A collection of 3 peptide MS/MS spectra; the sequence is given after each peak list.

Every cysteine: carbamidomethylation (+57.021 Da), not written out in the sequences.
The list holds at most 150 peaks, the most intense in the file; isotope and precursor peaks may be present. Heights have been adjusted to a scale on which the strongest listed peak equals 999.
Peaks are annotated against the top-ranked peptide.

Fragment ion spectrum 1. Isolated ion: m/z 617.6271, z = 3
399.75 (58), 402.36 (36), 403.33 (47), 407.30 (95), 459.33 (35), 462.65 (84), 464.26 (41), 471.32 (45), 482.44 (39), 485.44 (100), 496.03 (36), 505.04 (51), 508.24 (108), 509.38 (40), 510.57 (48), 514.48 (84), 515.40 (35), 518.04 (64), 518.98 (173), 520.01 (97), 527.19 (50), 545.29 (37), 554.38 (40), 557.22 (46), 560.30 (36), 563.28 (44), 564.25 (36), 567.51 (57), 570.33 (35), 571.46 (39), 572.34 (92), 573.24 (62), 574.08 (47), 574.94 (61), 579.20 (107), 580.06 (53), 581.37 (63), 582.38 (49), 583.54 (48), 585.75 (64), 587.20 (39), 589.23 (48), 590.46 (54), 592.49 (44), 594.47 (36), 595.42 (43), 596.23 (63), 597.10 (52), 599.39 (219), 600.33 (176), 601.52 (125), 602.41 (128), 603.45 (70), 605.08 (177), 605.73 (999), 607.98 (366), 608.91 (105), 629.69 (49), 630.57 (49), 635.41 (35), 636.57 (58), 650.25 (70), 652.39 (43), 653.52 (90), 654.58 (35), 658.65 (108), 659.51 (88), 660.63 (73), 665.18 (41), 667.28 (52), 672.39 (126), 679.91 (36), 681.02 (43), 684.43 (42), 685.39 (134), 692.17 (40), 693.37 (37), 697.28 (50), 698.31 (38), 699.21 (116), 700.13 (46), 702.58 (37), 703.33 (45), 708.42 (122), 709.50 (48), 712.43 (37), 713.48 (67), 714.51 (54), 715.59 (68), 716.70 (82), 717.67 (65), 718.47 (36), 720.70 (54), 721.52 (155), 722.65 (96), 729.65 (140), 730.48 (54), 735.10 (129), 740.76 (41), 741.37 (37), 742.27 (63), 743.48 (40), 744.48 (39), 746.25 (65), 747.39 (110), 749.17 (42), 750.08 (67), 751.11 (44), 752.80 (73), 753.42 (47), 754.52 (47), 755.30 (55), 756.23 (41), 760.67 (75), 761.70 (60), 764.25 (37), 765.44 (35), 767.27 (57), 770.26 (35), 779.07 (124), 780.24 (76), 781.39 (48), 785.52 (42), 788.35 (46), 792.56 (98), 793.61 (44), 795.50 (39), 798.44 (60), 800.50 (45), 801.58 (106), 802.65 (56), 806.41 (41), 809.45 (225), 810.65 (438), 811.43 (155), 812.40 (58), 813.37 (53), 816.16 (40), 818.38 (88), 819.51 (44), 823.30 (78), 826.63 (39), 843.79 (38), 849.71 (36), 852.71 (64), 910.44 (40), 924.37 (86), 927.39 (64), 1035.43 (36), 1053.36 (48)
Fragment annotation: y3 +MEK at 407.30; y4 +T at 508.24; y5 +A at 579.20; y6 +E at 708.42; y8 +TD at 924.37; y8 2+ at 462.65; y14 2+ at 818.38; b6 at 685.39; b7 +L at 798.44; b12 2+ at 672.39; b5 or b10 2+ at 572.34; y4 13C at 509.38; y5 13C at 580.06; y6 13C at 709.50
Potential peptides:
#1 NTIDQLLETDEATMEK [confident]
Matched intensity: 11%; Bond coverage: 8 of 15

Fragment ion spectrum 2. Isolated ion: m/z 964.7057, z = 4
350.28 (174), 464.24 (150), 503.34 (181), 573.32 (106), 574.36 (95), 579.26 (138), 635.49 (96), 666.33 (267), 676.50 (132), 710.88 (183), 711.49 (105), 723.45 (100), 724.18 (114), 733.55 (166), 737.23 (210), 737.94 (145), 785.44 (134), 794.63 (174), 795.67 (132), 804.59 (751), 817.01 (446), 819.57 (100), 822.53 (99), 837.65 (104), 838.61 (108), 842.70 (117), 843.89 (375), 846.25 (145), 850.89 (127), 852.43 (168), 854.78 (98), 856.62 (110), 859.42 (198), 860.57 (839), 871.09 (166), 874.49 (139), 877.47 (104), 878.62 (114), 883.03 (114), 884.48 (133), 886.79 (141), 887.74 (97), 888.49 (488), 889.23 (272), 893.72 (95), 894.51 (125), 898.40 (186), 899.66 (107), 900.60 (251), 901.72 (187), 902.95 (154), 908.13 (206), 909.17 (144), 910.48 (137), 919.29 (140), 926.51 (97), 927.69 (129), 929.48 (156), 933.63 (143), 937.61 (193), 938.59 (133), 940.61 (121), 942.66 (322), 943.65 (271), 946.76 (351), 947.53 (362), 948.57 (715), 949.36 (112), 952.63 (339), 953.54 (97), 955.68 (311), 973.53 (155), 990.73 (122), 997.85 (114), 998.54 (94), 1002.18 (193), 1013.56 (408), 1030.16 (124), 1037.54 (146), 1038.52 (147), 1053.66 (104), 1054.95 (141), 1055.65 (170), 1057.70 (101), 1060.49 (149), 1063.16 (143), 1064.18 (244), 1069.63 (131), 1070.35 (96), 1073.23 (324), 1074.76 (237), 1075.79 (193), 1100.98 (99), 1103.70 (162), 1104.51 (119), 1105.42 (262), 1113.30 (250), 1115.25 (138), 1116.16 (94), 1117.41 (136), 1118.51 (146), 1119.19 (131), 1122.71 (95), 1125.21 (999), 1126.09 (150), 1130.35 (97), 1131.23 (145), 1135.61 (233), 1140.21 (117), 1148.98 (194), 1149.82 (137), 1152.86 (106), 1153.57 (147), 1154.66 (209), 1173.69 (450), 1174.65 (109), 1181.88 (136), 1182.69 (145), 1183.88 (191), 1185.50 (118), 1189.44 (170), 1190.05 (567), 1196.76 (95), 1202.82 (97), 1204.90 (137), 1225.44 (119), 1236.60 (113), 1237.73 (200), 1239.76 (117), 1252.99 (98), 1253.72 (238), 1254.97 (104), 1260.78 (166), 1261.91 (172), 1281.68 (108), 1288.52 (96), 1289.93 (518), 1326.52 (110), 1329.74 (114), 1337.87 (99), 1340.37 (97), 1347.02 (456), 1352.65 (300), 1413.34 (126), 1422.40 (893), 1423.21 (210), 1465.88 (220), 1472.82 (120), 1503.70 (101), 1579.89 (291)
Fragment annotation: y4 at 503.34; y5 +Y at 666.33; y6 +W at 852.43; y7 +W at 1038.52; y8 +D at 1153.57; y9 +Q at 1281.68; y12 2+ +PQT at 804.59; y23 2+ at 1422.40; y23 3+ at 948.57; b6 at 579.26; b9 +TGY at 900.60; b10 +I at 1013.56; b20 2+ at 1074.76; b21 2+ +T at 1125.21; b22 2+ +P at 1173.69; b23 2+ +Q at 1237.73; b9 13C at 901.72
Potential peptides:
#1 HLASGLTGYIPSNYISKDDDTPQTQDWWYNVDR [confident]
Matched intensity: 22%; Bond coverage: 13 of 32

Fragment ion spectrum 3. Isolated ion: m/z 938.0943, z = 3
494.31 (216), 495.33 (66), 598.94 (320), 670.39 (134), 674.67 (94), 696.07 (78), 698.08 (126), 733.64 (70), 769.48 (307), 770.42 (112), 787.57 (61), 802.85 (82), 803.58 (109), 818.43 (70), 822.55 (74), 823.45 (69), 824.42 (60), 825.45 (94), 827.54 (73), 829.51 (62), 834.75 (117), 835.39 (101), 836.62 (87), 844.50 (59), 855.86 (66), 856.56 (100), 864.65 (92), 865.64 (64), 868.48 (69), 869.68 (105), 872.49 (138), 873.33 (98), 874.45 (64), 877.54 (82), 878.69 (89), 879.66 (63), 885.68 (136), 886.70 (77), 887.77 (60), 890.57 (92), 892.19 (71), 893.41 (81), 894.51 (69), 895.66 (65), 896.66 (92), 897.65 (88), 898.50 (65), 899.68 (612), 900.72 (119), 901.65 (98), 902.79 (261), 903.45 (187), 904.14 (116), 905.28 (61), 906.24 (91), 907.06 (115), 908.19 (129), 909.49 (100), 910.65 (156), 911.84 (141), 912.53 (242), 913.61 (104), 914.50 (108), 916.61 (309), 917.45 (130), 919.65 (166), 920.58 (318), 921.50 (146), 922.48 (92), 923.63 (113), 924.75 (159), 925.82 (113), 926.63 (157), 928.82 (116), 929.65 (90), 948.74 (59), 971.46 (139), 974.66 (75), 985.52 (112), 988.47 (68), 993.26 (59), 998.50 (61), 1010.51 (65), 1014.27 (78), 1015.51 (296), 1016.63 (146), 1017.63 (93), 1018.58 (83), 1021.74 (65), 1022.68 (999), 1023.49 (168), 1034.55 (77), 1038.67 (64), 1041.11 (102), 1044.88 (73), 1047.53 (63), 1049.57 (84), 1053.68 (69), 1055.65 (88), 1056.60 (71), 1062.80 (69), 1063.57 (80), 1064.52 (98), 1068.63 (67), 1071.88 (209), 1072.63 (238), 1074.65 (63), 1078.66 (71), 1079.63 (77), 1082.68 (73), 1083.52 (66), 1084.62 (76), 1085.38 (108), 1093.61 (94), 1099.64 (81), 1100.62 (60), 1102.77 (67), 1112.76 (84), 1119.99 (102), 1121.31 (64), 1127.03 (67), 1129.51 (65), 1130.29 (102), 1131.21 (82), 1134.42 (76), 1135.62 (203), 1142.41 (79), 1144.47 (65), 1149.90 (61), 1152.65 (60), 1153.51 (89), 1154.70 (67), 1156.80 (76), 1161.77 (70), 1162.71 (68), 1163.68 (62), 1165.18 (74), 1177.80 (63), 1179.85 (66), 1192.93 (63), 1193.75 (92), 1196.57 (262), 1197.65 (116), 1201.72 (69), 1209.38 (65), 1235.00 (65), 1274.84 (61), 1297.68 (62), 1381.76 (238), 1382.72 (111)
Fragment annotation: y7 at 914.50; y8 +G at 971.46; y10 +GA at 1099.64; y11 +P at 1196.57; y11 2+ at 598.94; y12 +T at 1297.68; y13 2+ +P at 698.08; y16 2+ +ENC at 899.68; y18 2+ +FV at 1022.68; y22 2+ at 1193.75; b7 at 670.39; b8 +V at 769.48; b9 +F at 916.61; b10 +V at 1015.51; b22 2+ at 1130.29; b8 13C at 770.42; b9 13C at 917.45; b10 13C at 1016.63; y10 13C at 1100.62; y11 13C at 1197.65
Potential peptides:
#1 IDPTSGVVFVENCPTPGAGSCIDYEK [fairly confident]
Matched intensity: 27%; Bond coverage: 12 of 25

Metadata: Biological source: Magallana gigas. The digestion used trypsin. Fragment tolerance: 0.5 m/z.